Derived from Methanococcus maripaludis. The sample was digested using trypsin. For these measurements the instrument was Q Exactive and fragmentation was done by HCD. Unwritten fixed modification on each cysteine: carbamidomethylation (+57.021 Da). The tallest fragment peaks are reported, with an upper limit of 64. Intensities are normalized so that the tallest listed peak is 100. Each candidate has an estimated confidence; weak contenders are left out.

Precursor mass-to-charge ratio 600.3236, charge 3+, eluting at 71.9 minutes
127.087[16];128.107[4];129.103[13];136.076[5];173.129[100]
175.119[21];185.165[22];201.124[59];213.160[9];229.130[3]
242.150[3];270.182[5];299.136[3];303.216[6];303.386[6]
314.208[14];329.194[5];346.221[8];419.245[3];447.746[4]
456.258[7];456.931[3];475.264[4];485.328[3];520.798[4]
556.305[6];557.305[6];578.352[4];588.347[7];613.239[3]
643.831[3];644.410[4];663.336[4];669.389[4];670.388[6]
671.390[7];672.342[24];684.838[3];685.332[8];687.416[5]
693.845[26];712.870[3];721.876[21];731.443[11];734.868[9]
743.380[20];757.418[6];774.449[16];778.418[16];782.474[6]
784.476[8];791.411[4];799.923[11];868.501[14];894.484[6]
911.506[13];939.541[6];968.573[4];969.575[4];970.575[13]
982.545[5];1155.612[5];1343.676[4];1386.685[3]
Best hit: TVIVGMDTAHSVLEK[Carbamyl]R (90%)
Modified residues: carbamylation on K15; Chemical formula: C76H131N23O25S; Calculated mass: 1797.9407 Da; Intensity explained: 62%; Backbone bonds with an ion: 11 of 15
Assigned peaks: a2 173.129, y1 175.119, VI-CO internal 185.165, b2 201.124, VI internal 213.160, y3-H2O²⁺ 229.130, IVG internal 270.182, b3 314.208, y2-NH3 329.194, y2 346.221, y7-NH3²⁺ 447.746, y7²⁺ 456.258, y3 475.264, y4 588.347, y5-NH3 670.388, y12-H2O²⁺ 684.838, y12-NH3²⁺ 685.332, y5 687.416, y12²⁺ 693.845, y13-NH3²⁺ 734.868, y13²⁺ 743.380, y6-NH3 757.418, y6 774.449, y14-NH3²⁺ 791.411, y14²⁺ 799.923, y7-NH3 894.484, y7 911.506, y8 982.545, y12 1386.685